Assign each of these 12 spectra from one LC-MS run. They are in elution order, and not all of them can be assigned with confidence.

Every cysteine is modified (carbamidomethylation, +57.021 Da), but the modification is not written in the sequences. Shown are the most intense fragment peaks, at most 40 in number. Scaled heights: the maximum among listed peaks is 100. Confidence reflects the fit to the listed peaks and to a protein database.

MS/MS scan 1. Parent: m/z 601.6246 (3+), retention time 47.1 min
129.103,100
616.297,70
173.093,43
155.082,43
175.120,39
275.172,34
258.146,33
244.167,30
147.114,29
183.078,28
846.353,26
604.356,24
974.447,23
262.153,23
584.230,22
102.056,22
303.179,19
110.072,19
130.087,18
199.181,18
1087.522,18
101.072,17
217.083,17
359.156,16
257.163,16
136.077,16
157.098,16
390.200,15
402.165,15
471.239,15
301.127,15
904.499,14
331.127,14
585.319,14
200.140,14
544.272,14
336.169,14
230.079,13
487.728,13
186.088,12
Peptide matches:
1. EATDNAILKDDPEDQK picked at isotope +1 (0.90)
Modifications: none
Protein: MICOS complex subunit MIC19 (CAALFM_C100450CA, A0A1D8PC73)
Organism: Candida albicans
Precursor neutral mass: 1801.852 Da (M+1 peak)
Labelled peaks: imm. Q (101.07); a1 (102.06); y1-H2O (129.10); y1-NH3 (130.09); y1 (147.11); a2 (173.09); b2-H2O (183.08); int. NA (186.09); int. TD (217.08); int. DN (230.08); y2-H2O (257.16); y2-NH3 (258.15); y2 (275.17); int. TDN (331.13); int. KDD (359.16); y3 (390.20); int. ATDN (402.17); y8^2+ (487.73); y9^2+ (544.27); b6-H2O (584.23); y5 (616.30); y7 (846.35); y8 (974.45)

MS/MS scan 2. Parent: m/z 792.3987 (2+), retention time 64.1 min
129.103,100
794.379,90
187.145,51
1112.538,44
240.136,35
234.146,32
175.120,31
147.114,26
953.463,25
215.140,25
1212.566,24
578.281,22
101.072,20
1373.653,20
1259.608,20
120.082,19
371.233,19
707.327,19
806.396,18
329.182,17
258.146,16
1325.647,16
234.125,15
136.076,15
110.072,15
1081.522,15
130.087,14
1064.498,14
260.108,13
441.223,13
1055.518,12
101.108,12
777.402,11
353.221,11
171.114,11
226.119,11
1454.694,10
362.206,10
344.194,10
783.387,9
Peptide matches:
1. KEIMQFVESEQSK picked at isotope +1 (0.99)
Modifications: none
Protein: Mitochondrial import inner membrane translocase subunit TIM8 (TIM8, Q59MI8)
Organism: Candida albicans
Precursor neutral mass: 1582.783 Da (M+1 peak)
Labelled peaks: imm. Q (101.07); a1 (101.11); imm. F (120.08); y1-H2O (129.10); y1-NH3 (130.09); y1 (147.11); y2 (234.15); b2-H2O (240.14); b2 (258.15); int. MQ (260.11); y3-H2O (344.19); b3-H2O (353.22); y3 (362.21); b3 (371.23); y5 (578.28); y6 (707.33); b6 (777.40); precursor-NH3^2+ (783.39); y7 (806.40); y8 (953.46); y9-NH3 (1064.50); y9 (1081.52); y10 (1212.57); y11 (1325.65); y12 (1454.69)

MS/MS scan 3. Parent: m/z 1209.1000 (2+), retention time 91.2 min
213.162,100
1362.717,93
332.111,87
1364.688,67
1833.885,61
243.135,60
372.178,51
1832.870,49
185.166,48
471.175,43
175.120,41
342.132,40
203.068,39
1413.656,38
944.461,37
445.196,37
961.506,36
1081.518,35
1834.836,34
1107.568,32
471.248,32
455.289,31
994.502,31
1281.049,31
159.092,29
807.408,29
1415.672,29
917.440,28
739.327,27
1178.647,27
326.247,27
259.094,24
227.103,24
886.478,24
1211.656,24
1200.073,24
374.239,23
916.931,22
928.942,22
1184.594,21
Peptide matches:
1. VILEEPEDEPASINSQQYNLK picked at isotope +1 (0.90)
Modifications: none
Protein: Pbp2p (PBP2, Q5A8H8)
Organism: Candida albicans
Precursor neutral mass: 2416.185 Da (M+1 peak)
Labelled peaks: a2 (185.17); b2 (213.16); b3 (326.25); int. PED (342.13); int. LEE (372.18); y3 (374.24); b4 (455.29); int. EPED (471.18); y16^2+ (916.93); y16^2+ M+1 (917.44); y8 (994.50); y9 (1107.57); precursor-NH3^2+ (1200.07); y12 (1362.72); y16 (1832.87); y16 M+1 (1833.89)

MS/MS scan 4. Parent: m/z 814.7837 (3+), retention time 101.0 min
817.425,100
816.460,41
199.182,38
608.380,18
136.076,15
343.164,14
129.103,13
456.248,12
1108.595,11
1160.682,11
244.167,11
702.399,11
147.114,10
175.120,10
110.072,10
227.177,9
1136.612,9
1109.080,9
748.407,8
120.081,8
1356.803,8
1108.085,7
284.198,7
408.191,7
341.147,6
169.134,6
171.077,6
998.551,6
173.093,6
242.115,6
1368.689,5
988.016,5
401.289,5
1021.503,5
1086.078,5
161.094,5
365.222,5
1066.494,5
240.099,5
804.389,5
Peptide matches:
1. LIGYTQSGQHPVPGLADVPGPLPK picked at isotope +1 (0.90)
Modifications: none
Protein: Cta3p (CTA3, A0A1D8PF53)
Organism: Candida albicans
Precursor neutral mass: 2441.329 Da (M+1 peak)
Labelled peaks: imm. H (110.07); y1-H2O (129.10); imm. Y (136.08); y1 (147.11); a2 (199.18); b2 (227.18); y2 (244.17); b3 (284.20); int. PGPL (365.22); y6 (608.38); y22^2+ (1108.09); y22^2+ M+1 (1108.60); y12 (1160.68); y14 (1356.80)

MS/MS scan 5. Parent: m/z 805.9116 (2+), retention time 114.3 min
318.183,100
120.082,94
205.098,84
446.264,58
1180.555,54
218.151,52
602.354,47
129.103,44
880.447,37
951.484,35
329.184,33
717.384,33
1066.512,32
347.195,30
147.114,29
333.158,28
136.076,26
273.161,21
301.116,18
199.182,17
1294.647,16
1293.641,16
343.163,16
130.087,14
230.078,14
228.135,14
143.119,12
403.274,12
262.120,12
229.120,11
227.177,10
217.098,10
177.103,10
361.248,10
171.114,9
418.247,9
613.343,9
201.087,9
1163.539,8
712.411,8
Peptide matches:
1. FGLLNDAYN(+0.98)GVVEAK (0.99)
Modifications: deamidation on N9
Protein: ATP synthase subunit 5, mitochondrial (ATP5, Q5A7P7)
Organism: Candida albicans
Precursor neutral mass: 1609.809 Da
Labelled peaks: imm. F (120.08); y1-H2O (129.10); y1-NH3 (130.09); imm. Y (136.08); int. GL-CO (143.12); y1 (147.11); int. GL (171.11); a2 (177.10); int. LL-CO (199.18); int. EA (201.09); b2 (205.10); y2 (218.15); int. LL (227.18); int. LN (228.14); int. VE (229.12); int. ND (230.08); int. NDA (301.12); b3 (318.18); y3-H2O (329.18); int. LND (343.16); y3 (347.20); y4 (446.26); y6 (602.35); y7 (717.38); y8 (880.45); y9 (951.48); y10 (1066.51); y11-NH3 (1163.54); y11 (1180.56); y12 (1293.64); y12 M+1 (1294.65)

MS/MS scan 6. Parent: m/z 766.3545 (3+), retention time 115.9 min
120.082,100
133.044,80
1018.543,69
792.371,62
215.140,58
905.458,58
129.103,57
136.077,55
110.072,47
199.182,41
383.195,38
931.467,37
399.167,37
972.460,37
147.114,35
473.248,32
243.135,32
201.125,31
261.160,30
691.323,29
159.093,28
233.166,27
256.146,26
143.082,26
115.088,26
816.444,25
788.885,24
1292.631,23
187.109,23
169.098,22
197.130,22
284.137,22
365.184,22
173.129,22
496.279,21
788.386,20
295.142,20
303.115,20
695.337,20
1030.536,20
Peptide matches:
1. AACTVGCPWDFVDGAYHLQK picked at isotope +2 (0.90)
Modifications: only the fixed ones
Protein: Medium-chain fatty acid ethyl ester synthase/esterase (EHT1, A0A1D8PD05)
Organism: Candida albicans
Precursor neutral mass: 2296.042 Da (M+2 peak)
Labelled peaks: imm. H (110.07); a2 (115.09); imm. F (120.08); y1-H2O (129.10); imm. C(cam) (133.04); imm. Y (136.08); b2 (143.08); y1 (147.11); imm. W (159.09); b3 (303.12); int. PWD (399.17); y13^2+ (788.39); y13^2+ M+1 (788.89); y7 (816.44); y8 (931.47); y9 (1030.54); y11 (1292.63)

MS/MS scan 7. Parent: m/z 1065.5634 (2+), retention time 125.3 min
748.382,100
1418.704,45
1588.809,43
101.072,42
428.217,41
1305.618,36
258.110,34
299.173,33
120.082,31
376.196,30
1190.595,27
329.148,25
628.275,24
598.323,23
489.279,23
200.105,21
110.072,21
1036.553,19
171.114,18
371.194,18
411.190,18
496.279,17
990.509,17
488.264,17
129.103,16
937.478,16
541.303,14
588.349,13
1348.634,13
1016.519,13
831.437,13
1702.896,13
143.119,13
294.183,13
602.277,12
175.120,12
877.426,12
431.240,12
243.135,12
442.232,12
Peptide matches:
1. VAQELGILDAELEPYGHFK picked at isotope +1 (0.90)
Modifications: none
Protein: Mis12p (MIS12, A0A1D8PRL4)
Organism: Candida albicans
Precursor neutral mass: 2129.112 Da (M+1 peak)
Labelled peaks: imm. Q (101.07); imm. H (110.07); imm. F (120.08); y1-H2O (129.10); a2 (143.12); b2 (171.11); int. AQ (200.11); int. EL (243.14); int. QE (258.11); y2 (294.18); b3 (299.17); int. AQE (329.15); int. QEL (371.19); b4-NH3 (411.19); b4 (428.22); y3 (431.24); int. AQEL (442.23); y4 (488.26); b5 (541.30); b6 (598.32); int. PYGHF (602.28); y6 (748.38); y7 (877.43); y8 (990.51); y10 (1190.60); y11 (1305.62); y12 (1418.70); y14 (1588.81)

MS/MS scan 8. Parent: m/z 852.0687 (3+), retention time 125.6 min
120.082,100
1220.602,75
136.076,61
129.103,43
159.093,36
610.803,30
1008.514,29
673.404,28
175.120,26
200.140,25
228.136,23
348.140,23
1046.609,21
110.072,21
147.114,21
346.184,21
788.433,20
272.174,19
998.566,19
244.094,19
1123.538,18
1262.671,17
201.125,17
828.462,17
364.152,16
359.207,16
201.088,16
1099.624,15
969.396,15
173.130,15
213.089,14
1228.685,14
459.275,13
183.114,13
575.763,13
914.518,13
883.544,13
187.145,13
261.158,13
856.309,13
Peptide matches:
1. QANCHDFIVTFPDGYDTIIGNR picked at isotope +1 (0.70)
2. Q(+0.98)ANCHDFIVTFPDGYDTIIGNR (0.10)
3. QAN(+0.98)CHDFIVTFPDGYDTIIGNR (0.10)
Protein: Mdl2p (MDL2, A0A1D8PQ34)
Organism: Candida albicans
Precursor neutral mass: 2553.184 Da (M+1 peak)
Labelled peaks for the first candidate: imm. H (110.07); imm. F (120.08); imm. Y (136.08); int. VT-CO (173.13); y1 (175.12); int. VT-H2O (183.11); int. VT (201.13); int. PD (213.09); y3 (346.18); y4 (459.28); y11^2+ (610.80); y6 (673.40); y7 (788.43); b7-NH3 (856.31); b8-NH3 (969.40); y9 (1008.51); y10 (1123.54); y11 (1220.60)

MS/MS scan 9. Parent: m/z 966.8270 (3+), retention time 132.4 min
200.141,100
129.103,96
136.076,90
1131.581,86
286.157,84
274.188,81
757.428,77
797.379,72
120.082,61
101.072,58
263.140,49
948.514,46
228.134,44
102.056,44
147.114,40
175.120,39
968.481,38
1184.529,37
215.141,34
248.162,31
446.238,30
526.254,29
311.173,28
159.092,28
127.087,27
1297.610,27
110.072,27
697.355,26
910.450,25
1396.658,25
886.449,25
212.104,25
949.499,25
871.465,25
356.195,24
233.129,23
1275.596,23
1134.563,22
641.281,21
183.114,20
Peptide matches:
1. VWLPNVGTLDVQNSNEPYNPTIGDVR picked at isotope +1 (0.85)
2. something else (0.15)
Modifications: none
Protein: P-type Na(+) transporter (ENA21, Q5A5B0)
Organism: Candida albicans
Precursor neutral mass: 2897.459 Da (M+1 peak)
Labelled peaks: imm. Q (101.07); imm. E (102.06); imm. Y (136.08); imm. W (159.09); y1 (175.12); y2 (274.19); b2 (286.16); int. PNV (311.17); y4 (446.24); y7 (757.43); y8 (871.47); y10 (1131.58)

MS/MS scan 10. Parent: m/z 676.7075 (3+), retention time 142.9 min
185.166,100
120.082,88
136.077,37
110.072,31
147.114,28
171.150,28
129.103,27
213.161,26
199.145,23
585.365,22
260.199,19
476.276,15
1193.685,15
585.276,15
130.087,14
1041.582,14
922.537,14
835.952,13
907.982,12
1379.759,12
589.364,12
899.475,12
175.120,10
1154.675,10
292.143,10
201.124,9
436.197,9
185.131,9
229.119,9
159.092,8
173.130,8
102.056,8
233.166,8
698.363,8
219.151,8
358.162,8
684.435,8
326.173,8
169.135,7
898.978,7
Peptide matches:
1. VIGSPGHWGTIGYIISEIK picked at isotope +1 (0.99)
Modifications: none
Protein: Peptide hydrolase (APE3, A0A1D8PI95)
Organism: Candida albicans
Precursor neutral mass: 2027.101 Da (M+1 peak)
Labelled peaks: imm. E (102.06); imm. H (110.07); y1-H2O (129.10); y1-NH3 (130.09); imm. Y (136.08); y1 (147.11); imm. W (159.09); int. IS-CO (173.13); a2 (185.17); int. IS (201.12); b2 (213.16); y2 (260.20); int. PGH (292.14); y4 (476.28); y5 (589.36); y6-H2O (684.44); y15^2+ (835.95); y17-H2O^2+ (898.98); y17-NH3^2+ (899.48); y17^2+ (907.98); y8 (922.54); y11 (1193.69); y12 (1379.76)

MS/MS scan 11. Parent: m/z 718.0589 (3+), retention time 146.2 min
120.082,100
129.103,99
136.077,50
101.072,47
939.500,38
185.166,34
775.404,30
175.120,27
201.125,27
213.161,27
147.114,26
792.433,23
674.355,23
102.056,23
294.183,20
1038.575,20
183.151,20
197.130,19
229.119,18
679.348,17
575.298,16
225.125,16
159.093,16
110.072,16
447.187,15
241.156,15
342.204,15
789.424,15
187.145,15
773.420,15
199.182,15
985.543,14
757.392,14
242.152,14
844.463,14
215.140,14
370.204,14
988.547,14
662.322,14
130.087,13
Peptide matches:
1. VKPYADTPIQVFLQQEFK picked at isotope +1 (0.99)
Modifications: none
Protein: Rab proteins geranylgeranyltransferase component A (MRS6, O93831)
Organism: Candida albicans
Precursor neutral mass: 2151.155 Da (M+1 peak)
Labelled peaks: imm. Q (101.07); imm. E (102.06); imm. F (120.08); y1-H2O (129.10); y1-NH3 (130.09); imm. Y (136.08); y1 (147.11); int. IQ (242.15); y2 (294.18); y5-NH3 (662.32); b6 (674.36); y5 (679.35); b7-H2O (757.39); b7 (775.40); y6 (792.43); y7 (939.50); b9 (985.54); y8 (1038.58)

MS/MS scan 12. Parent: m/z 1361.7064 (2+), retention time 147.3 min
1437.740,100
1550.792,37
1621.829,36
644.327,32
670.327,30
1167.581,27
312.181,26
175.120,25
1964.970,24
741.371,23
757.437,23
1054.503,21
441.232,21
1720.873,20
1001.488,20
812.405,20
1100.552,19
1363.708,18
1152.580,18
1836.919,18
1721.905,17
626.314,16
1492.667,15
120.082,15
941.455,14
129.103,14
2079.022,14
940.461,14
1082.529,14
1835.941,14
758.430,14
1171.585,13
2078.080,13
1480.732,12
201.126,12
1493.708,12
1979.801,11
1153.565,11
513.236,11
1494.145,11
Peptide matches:
1. TGVDASLIEDVAIGNVLNQAAGATEHR picked at isotope +1 (0.99)
Modifications: none
Protein: acetyl-CoA C-acyltransferase (POT1, A0A1D8PRL6)
Organism: Candida albicans
Precursor neutral mass: 2721.398 Da (M+1 peak)
Labelled peaks: y1 (175.12); y2 (312.18); b6-H2O (513.24); b7-H2O (626.31); b7 (644.33); y6 (670.33); y7 (741.37); y8 (812.41); y9 (940.46); b10 (1001.49); y10 (1054.50); b11-H2O (1082.53); b11 (1100.55); b12-H2O (1153.57); y11 (1167.58); b12 (1171.59); y14 (1437.74); y15 (1550.79); y16 (1621.83); y18 (1835.94); y19 (1964.97); y20 (2078.08)

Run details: The sample comes from Candida albicans. Experimental condition: material: isolated mitochondria; extract: FASP trypsin digest. Peptides were generated by digestion with trypsin. The mass spectrometer used was LTQ Orbitrap Elite, with HCD as the fragmentation method.